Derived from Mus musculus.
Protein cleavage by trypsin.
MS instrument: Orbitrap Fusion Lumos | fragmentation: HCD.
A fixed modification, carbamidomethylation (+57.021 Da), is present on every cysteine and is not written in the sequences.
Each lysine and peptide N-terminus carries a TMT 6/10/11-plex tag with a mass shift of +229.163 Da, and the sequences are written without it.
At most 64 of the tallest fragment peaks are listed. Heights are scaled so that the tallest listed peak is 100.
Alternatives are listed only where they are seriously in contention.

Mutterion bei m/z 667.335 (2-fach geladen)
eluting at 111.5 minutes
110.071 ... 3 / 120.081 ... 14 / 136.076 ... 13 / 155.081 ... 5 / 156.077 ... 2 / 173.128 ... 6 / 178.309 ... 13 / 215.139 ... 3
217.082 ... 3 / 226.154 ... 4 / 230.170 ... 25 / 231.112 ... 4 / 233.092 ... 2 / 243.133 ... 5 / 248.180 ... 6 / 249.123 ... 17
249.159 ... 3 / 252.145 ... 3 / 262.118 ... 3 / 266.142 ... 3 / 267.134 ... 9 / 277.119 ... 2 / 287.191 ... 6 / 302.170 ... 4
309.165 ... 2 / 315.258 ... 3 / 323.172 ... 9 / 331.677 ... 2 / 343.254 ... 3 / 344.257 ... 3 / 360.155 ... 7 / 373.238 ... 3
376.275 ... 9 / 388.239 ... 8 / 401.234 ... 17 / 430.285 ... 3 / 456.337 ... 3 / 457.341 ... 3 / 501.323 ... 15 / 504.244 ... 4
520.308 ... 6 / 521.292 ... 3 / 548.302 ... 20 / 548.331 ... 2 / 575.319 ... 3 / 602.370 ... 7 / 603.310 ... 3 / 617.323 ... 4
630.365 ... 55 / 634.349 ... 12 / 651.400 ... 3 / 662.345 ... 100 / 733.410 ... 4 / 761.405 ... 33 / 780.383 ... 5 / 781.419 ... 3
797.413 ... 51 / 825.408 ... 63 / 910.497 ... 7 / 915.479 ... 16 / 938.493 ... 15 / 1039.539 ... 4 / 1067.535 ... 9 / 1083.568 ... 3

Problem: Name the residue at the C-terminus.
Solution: T (threonine).

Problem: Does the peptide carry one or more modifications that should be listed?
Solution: No modifications to list.

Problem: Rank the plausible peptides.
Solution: {"GNFNYIEFT": 0.99}

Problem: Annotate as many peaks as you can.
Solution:
mz,ion
120.081,imm. F
136.076,imm. Y
215.139,int. IE-CO
230.170,whole tag
243.133,int. IE
249.123,y2-H2O
262.118,int. NF
267.134,y2
277.119,int. EF
287.191,b1
373.238,a2
401.234,b2
520.308,a3
548.302,b3
634.349,a4
662.345,b4
797.413,a5
825.408,b5
910.497,a6
938.493,b6
1039.539,a7
1067.535,b7

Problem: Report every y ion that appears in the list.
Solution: y2.

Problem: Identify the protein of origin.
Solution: Myosin regulatory light chain 12B (Myl12b, Q3THE2), residues 152 to 160; number of other genes with the same peptide: 3.

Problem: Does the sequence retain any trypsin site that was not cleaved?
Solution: Zero.